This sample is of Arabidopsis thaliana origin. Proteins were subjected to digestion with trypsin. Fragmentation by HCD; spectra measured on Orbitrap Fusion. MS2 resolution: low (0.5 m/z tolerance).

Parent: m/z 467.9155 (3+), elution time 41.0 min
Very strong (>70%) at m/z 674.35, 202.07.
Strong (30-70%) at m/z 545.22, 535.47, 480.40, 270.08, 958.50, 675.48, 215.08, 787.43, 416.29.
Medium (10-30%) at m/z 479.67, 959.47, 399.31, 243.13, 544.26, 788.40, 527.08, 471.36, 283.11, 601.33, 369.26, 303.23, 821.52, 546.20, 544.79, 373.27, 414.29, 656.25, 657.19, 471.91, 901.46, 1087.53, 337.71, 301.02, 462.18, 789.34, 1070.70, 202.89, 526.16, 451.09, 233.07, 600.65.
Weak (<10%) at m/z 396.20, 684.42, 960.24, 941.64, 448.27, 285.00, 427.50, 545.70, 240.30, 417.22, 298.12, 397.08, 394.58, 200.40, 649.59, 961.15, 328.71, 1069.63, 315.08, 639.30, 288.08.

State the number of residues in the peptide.
Length: 12 residues.

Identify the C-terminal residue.
Arginine (R).

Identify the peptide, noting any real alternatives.
SNLEGNLEELKR 99%

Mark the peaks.
202.07: b2
298.12: b3-NH3
303.23: y2
315.08: b3
328.71: y5-H2O²⁺
337.71: y5²⁺
416.29: y3
417.22: y3 13C
451.09: y7²⁺
462.18: parent-H2O³⁺
479.67: y8²⁺
544.26: y9²⁺
545.22: y4
649.59: y11-NH3²⁺
674.35: y5
675.48: y5 13C
787.43: y6
788.40: y6 13C
901.46: y7
958.50: y8
959.47: y8 13C
1069.63: y9-H2O
1087.53: y9

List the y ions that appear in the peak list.
y2, y3, y4, y5, y6, y7, y8 and y9.